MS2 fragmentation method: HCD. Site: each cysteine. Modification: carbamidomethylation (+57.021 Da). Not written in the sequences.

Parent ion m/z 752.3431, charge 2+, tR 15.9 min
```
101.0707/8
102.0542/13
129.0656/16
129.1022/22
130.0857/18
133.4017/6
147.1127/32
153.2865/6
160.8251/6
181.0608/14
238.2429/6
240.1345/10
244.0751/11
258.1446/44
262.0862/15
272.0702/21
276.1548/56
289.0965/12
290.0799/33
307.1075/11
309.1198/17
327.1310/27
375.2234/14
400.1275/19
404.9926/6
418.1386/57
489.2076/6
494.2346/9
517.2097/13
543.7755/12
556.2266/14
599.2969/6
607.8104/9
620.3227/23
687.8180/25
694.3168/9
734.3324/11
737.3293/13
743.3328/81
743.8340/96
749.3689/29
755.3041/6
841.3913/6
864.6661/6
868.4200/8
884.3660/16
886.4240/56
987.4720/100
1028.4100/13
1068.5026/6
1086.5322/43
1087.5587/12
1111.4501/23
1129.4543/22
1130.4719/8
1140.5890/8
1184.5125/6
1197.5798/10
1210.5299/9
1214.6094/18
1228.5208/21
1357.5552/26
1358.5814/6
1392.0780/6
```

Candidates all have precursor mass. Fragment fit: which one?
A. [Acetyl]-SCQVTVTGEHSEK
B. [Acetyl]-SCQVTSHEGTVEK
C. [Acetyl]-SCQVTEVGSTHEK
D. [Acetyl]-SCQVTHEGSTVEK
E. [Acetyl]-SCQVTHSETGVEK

Final answer: D, [Acetyl]-SCQVTHEGSTVEK. Number of matched b and y ions: 15 for A, 18 for B, 15 for C, 22 for D and 19 for E.

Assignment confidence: 0.99
Assignments: Q immonium = 101.0707, a(1) = 102.0542, y(1)-H2O = 129.1022, y(1)-NH3 = 130.0857, y(1) = 147.1127, y(2)-H2O = 258.1446, a(2) = 262.0862, b(2)-H2O = 272.0702, y(2) = 276.1548, internal-CQ = 289.0965, b(2) = 290.0799, y(3) = 375.2234, b(3)-H2O = 400.1275, b(3) = 418.1386, y(9)^2 = 494.2346, b(4) = 517.2097, y(10)^2 = 543.7755, b(10)-H2O^2 = 556.2266, y(11)-NH3^2 = 599.2969, y(11)^2 = 607.8104, y(6) = 620.3227, y(12)^2 = 687.8180, parent-H2O^2 = 743.3328, parent-NH3^2 = 743.8340, y(7) = 749.3689, b(6) = 755.3041, y(8)-H2O = 868.4200, b(7) = 884.3660, y(8) = 886.4240, y(9) = 987.4720, b(9) = 1028.4100, y(10) = 1086.5322, b(10)-H2O = 1111.4501, b(10) = 1129.4543, y(11)-NH3 = 1197.5798, b(11)-H2O = 1210.5299, y(11) = 1214.6094, b(11) = 1228.5208, b(12) = 1357.5552